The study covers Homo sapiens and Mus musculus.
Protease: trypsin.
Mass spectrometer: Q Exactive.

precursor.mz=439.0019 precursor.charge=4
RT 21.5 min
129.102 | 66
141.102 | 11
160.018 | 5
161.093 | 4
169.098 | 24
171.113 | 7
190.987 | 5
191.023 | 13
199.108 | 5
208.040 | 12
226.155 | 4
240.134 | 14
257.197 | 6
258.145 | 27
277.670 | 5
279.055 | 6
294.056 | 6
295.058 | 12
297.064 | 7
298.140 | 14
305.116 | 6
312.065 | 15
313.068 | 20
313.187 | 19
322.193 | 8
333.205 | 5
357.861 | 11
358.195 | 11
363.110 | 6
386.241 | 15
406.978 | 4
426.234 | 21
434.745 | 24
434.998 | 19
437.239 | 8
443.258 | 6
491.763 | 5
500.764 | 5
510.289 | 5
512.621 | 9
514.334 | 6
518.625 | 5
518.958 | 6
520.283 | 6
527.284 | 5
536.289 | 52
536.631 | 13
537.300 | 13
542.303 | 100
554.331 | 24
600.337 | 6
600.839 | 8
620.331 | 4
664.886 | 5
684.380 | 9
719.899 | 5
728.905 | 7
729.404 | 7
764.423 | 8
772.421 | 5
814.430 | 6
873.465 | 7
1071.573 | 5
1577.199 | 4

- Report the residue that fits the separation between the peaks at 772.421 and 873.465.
  The separation is 101.044, consistent with threonine (T) at residue mass 101.048.

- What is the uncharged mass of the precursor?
  Subtract 1.00728 from the m/z and multiply the result by 4: 1751.978 Da.

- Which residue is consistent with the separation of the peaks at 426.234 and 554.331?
  The interval measures 128.097 and matches lysine (K), residue mass 128.095.

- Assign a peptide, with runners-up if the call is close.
  KPAEKKPTTEEKKPAA - very strong, 99%

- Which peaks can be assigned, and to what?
  y15^3+ = 542.303, y10^2+ = 536.289, y3 = 258.145, parent-NH3^4+ = 434.745, PA internal = 169.098, b5 = 554.331, b4 = 426.234, y6-H2O^2+ = 313.187, parent-NH3^4+ isotope = 434.998, y4 = 386.241, PAE internal = 298.140, y3-H2O = 240.134, b5-NH3 = 537.300, PA-CO internal = 141.102, y10^3+ isotope = 358.195, y10^3+ = 357.861, b12^2+ = 684.380, y6^2+ = 322.193, y8^2+ = 437.239, y11^2+ isotope = 600.839, y14^2+ = 764.423, y13^2+ isotope = 729.404, y13^2+ = 728.905, y8 = 873.465, PT-CO internal = 171.113, y12^3+ = 443.258, y11^2+ = 600.337, KK internal = 257.197, y5 = 514.334, y13-H2O^2+ = 719.899, y10-H2O^2+ = 527.284, y10 = 1071.573, PT internal = 199.108, y7 = 772.421, b6-NH3^2+ = 333.205, b5^2+ = 277.670, y2 = 161.093, y15^4+ = 406.978, b11^2+ = 620.331, b2 = 226.155